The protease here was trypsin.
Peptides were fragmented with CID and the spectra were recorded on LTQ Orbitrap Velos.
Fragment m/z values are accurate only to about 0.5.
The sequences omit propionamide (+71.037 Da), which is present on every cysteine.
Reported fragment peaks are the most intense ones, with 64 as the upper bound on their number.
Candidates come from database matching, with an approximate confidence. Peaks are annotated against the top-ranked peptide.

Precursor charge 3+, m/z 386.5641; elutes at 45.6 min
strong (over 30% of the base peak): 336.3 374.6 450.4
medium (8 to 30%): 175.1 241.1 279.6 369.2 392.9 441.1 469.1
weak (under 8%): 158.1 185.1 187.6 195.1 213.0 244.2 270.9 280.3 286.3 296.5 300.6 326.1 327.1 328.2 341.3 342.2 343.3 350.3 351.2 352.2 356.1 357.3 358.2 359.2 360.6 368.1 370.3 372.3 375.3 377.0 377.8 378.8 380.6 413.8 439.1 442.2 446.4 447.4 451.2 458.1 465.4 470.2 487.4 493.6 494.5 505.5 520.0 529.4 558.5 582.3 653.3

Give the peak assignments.
374.6 is y3, 279.6 is y5++, 450.4 is y8++, 241.1 is b2-H2O, 469.1 is b4-H2O, 582.3 is b5-H2O, 336.3 is y6++ or b6++, 392.9 is y7++ or b7++, 470.2 is b4-H2O isotope

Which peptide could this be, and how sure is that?
EEDILAIVKK
Confidence: confident, 99%
Alternative assignments: nothing close

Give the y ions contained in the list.
y3, y5 and y8.

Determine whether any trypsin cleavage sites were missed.
Number missed: 1, directly after K9.

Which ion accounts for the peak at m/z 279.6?
The annotation at m/z 279.6 is y5++, which stands for the last 5 residues (AIVKK), charge 2+.